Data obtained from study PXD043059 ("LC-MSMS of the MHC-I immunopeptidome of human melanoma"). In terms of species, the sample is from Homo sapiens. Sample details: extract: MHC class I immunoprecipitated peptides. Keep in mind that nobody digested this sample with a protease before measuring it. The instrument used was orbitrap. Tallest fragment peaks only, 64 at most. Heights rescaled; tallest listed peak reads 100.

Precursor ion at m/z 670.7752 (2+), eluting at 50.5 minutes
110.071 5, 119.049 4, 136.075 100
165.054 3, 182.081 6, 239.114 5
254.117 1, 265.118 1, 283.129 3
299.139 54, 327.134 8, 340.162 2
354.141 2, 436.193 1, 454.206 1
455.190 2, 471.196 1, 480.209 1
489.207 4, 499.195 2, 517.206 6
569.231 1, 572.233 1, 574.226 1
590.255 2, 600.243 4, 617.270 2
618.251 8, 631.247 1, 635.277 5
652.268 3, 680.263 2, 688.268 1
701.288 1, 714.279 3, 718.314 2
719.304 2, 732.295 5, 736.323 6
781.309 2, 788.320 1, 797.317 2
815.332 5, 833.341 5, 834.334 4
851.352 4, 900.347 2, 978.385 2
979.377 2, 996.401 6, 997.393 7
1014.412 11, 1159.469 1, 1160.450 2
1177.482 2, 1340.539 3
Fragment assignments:
y1 +Y 182.08
y2 +T 283.13
y5 +HTN 635.28
y6 +T 736.32
y7 +D 851.35
y8 +Y 1014.41
y9 +Y 1177.48
b2 +YY 327.13
b9 1159.47
y2-H2O 265.12
y4-H2O 480.21
y5-H2O 617.27
y5-NH3 618.25
y6-H2O 718.31
y6-NH3 719.30
y7-H2O 833.34
y7-NH3 834.33
y8-H2O 996.40
y8-NH3 997.39
y8-NH3(2+) 499.20
y9-NH3 1160.45
b5-H2O 688.27
a2 299.14
p 1340.54
TH internal 239.11
THT internal 340.16
DTH internal 354.14
THTN internal 454.21
DTHT internal 455.19
YDTH internal 517.21
immonium H 110.07
immonium Y 136.08
Hits:
- YYYDTHTNTY (99%)
Mods: none | Formula: C62H77N13O21 | Calculated monoisotopic mass: 1339.5357 Da | Mass error: +0.1 ppm | Matched intensity: 83% | Bonds covered: 7 of 9 | Source protein: Solute carrier family 12 member 2 (SLC12A2, P55011) | Taxon: Homo sapiens | Measured neutral mass: 1339.536 Da | Order not fixed by the main ion series: H6-N8